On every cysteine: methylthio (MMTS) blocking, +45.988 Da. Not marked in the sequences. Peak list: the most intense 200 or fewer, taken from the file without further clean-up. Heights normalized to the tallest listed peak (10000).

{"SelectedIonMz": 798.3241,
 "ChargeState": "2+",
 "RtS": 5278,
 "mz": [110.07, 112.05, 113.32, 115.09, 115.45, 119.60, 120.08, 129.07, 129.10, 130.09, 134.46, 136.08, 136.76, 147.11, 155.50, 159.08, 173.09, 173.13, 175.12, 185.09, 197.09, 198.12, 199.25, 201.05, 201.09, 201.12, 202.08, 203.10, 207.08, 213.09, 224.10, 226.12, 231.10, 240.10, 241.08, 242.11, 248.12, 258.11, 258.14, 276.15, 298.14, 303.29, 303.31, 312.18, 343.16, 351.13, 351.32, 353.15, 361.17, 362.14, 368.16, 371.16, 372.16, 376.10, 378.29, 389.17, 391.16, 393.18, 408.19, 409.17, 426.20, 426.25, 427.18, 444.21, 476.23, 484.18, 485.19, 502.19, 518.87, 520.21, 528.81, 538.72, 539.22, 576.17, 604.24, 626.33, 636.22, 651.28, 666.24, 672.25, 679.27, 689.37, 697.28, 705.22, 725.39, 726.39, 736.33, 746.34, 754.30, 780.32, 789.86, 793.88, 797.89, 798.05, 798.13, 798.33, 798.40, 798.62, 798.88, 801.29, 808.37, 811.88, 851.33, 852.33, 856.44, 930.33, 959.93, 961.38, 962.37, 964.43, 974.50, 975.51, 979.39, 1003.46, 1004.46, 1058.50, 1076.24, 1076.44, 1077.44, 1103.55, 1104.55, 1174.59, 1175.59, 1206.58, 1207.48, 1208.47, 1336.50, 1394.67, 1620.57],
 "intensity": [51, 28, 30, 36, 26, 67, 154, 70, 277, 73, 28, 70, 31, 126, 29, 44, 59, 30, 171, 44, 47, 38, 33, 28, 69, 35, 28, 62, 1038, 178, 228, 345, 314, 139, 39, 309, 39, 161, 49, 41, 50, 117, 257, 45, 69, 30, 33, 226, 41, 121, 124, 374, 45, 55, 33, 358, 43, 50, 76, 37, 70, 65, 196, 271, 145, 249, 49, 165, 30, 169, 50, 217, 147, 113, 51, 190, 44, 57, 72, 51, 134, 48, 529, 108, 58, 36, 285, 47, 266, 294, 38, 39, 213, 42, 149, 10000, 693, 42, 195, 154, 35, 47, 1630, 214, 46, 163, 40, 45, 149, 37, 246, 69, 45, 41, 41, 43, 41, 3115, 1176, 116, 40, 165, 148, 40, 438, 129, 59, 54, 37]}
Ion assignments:
147.11,y1 +K
276.15,y2 +E
476.23,y4 +AE
851.33,y7 +PCE
979.39,y8 +Q
1076.44,y9 +P
538.72,y9++
1207.48,y10 +M
604.24,y10++
159.08,b2 +GT
389.17,b4 +TE
520.21,b5 +M
129.10,y1-H2O
130.09,y1-NH3
258.14,y2-H2O
961.38,y8-H2O
962.37,y8-NH3
242.11,b3-H2O
371.16,b4-H2O
502.19,b5-H2O
361.17,a4
798.33,precursor++
173.09,internal-EA-CO
185.09,internal-TT-H2O
198.12,internal-PQ-CO
201.09,internal-EA
203.10,internal-TT
213.09,internal-TE-H2O
226.12,internal-PQ
231.10,internal-TE
362.14,internal-TEM
376.10,internal-PCE
576.17,internal-PCEAE
672.25,internal-PQPCEA
705.22,internal-PCEAEE
372.16,b4-H2O M+1
539.22,y9++ M+1
852.33,y7 M+1
1077.44,y9 M+1
1208.47,y10 M+1
Likeliest peptide: GTTEMPQPCEAEEK - 0.99
Modified residues: only the fixed ones | Elemental formula: C63H102N16O26S3 | Monoisotopic mass: 1594.6313 Da | Precursor error: +1.5 ppm | Explained intensity: 68% | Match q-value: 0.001 | Species: Mus musculus | Residues the ladder does not order: G1-T2, T3-E4, P8-E10, A11-E12

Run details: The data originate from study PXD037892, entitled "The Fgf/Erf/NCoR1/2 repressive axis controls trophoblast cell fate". The specimen is from Mus musculus. Experimental condition: strain: TSGFP trophoblast stem cell line; material: trophoblast stem cells; genotype: Tbl1x-3xFlag overexpression; treatment: PD0325901; dose: 3 µM; extract: anti-FLAG co-immunoprecipitation of nuclear extract, on-bead digest; method: Q Exactive HF. The proteins had been digested by trypsin. MS2 fragmentation method: HCD.